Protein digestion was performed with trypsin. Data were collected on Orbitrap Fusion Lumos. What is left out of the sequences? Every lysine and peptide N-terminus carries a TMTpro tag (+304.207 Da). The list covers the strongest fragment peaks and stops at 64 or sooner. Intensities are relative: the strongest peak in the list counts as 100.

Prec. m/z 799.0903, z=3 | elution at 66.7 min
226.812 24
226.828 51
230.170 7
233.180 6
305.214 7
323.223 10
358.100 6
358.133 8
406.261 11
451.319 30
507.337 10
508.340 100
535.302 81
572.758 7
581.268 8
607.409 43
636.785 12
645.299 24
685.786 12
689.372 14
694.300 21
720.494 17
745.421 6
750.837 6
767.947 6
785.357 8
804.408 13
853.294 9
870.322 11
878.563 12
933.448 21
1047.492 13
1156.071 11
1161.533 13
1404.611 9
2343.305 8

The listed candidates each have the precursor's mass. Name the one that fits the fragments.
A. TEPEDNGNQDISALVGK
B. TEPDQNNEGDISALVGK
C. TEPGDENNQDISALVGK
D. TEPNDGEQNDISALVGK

TEPGDENNQDISALVGK (C).

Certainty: 0.99
Assigned peaks: {"451.319": "y1", "508.340": "y2", "607.409": "y3", "720.494": "y4", "878.563": "y6", "406.261": "b1", "535.302": "b2", "689.372": "b4", "804.408": "b5", "933.448": "b6", "1047.492": "b7", "1161.533": "b8", "1404.611": "b10", "358.133": "int(ENN)", "305.214": "intact tag"}